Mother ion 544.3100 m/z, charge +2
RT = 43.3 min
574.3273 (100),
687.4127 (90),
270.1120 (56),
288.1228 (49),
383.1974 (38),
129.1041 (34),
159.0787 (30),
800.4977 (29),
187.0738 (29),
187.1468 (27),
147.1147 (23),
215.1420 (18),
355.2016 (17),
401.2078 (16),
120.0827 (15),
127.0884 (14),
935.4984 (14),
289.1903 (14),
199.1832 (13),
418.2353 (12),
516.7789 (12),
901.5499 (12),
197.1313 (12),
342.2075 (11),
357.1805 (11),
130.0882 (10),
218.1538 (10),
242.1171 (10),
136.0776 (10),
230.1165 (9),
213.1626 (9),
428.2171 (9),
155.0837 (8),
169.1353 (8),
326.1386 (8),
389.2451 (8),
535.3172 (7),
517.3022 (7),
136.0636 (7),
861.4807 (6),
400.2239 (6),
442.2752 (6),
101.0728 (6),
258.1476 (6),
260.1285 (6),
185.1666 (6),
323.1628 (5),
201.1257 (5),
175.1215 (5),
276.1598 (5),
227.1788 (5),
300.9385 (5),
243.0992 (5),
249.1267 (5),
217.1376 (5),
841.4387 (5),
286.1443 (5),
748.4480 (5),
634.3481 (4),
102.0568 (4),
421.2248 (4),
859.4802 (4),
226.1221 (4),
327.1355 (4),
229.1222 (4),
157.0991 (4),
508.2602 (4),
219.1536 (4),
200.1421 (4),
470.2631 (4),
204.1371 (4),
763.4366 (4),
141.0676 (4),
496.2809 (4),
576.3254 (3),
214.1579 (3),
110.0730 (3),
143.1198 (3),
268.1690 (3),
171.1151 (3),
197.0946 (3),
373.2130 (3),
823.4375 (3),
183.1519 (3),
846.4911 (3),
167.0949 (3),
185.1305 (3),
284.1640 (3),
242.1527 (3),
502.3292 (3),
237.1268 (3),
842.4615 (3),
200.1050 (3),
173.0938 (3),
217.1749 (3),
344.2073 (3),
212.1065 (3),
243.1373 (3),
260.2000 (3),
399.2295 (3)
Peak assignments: y1 +K 147.11, y2 +A 218.15, y3 +A 289.19, y4 +E 418.24, y5 +V 517.30, y6 +G 574.33, y7 +I 687.41, y7 2+ 344.21, y8 +L 800.50, y9 +T 901.55, b2 +DA 187.07, b3 +T 288.12, b4 +L 401.21, y1-H2O 129.10, y1-NH3 130.09, y2-H2O 200.14, y2-NH3 201.13, y4-H2O 400.22, y9-H2O 2+ 442.28, b3-H2O 270.11, b4-H2O 383.20, b5-H2O 496.28, a2 159.08, a3 260.13, a4 373.21, int IG-CO 143.12, int GV 157.10, int IG 171.12, int AT 173.09, int TL-CO 187.15, int TL-H2O 197.13, int LI-CO 199.18, int TL 215.14, int LI 227.18, int VE 229.12, int GVE 286.14, int GVEA 357.18, int IGVE 399.23, Imm-E 102.06
Potential peptides:
1. DATLIGVEAAK (confident)
Molecular formula: C47H82N12O17; Bond coverage: 9 of 10; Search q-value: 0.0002; Protein's organism: Carnobacterium maltaromaticum; Order taken from the database: D1-A2
Apparently also in the isolation window: GPGDNFIIEK (2+, m/z 545.29): b2 155.08, b3 212.11, y2 276.16, b4 327.14, y3 389.25, y4 502.33, y8 935.50

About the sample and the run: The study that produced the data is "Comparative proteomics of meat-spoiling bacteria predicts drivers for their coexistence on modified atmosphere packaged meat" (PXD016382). Experimental condition: material: bacterial cells; medium: meat simulation medium; time: exponential growth phase. Digestion of the proteins employed trypsin. Spectra from Q Exactive HF-X, fragmentation method HCD.